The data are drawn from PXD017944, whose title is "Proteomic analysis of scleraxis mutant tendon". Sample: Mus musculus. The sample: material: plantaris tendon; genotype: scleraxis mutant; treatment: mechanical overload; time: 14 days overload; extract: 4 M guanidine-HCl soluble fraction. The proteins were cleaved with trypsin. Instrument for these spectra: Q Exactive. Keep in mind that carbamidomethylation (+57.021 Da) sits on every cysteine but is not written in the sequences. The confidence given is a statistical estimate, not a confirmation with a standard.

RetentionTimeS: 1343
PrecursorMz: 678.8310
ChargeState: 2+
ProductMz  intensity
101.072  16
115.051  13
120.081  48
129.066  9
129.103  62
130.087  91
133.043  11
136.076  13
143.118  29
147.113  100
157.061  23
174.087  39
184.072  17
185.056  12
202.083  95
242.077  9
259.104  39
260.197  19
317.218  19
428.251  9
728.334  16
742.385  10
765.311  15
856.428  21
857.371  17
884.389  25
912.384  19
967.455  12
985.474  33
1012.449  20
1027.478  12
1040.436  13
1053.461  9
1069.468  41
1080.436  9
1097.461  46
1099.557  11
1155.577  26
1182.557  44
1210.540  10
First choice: unassigned